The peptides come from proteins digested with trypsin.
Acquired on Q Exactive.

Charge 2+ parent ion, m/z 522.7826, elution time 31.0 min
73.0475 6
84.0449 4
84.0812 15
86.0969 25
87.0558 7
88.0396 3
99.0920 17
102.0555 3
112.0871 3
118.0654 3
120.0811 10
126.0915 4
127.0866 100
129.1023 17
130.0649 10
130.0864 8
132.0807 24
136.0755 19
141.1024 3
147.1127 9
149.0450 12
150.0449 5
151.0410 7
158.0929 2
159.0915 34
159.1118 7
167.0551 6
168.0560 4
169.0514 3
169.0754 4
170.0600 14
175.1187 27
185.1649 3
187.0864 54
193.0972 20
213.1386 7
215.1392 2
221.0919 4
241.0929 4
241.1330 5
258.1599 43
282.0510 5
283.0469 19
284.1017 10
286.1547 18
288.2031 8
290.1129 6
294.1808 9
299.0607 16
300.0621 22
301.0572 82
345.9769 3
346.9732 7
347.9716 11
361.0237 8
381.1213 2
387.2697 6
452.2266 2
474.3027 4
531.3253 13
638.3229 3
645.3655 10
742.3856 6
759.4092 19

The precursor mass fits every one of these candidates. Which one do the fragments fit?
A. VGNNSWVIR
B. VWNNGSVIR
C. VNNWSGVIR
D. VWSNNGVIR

VWNNGSVIR, labeled B. b and y ions that find a matching peak: 3 for A, 8 for B, 4 for C and 5 for D.

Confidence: 99%
Identified fragments: 175.1187 y1; 288.2031 y2; 387.2697 y3; 474.3027 y4; 531.3253 y5; 645.3655 y6; 759.4092 y7; 286.1547 b2; 158.0929 y1-NH3; 742.3856 y7-NH3; 258.1599 a2; 86.0969 immonium L/I; 87.0558 immonium N; 112.0871 immonium R-NH3; 159.0915 immonium W